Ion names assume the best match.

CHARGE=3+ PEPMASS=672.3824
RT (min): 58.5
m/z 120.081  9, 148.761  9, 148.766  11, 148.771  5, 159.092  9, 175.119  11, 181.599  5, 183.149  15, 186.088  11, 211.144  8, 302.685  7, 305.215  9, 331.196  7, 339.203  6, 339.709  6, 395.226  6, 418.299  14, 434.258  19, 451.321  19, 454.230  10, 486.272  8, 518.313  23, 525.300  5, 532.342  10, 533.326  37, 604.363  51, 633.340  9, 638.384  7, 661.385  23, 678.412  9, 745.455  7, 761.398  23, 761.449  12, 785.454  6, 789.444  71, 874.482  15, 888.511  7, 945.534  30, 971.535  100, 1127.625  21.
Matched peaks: y1 at 175.119; internal-PL-CO at 183.149; internal-GQ at 186.088; internal-PL at 211.144; cleaved tag at 305.215; internal-PLQ at 339.203; b1 at 434.258; internal-PLQD at 454.230; y8^2 at 486.272; y4 at 518.313; b2 at 533.326; b3 at 604.363; y5 at 633.340; b4 at 661.385; y6 at 761.398; a5 at 761.449; b5 at 789.444; y7 at 874.482; b6 at 888.511; b7 at 945.534; y8 at 971.535; y10 at 1127.625
First choice: [TMTpro]-EVAGQVGVPLQDLMVR
Confidence in the match: confident
Modified residues: a TMTpro tag on the N-terminus | Calculated monoisotopic mass: 2014.1206 Da | Mass error: +2.4 ppm | Intensity explained: 77% | Bonds covered: 13 of 15 | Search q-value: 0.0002

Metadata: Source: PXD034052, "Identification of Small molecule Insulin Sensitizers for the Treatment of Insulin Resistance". Origin (species): Mus musculus. Recorded for this sample: multiplex: pooled TMTpro-16plex channels of mixed experimental conditions. Digested with trypsin. Instrument used: Orbitrap Eclipse. Fragmentation used: HCD.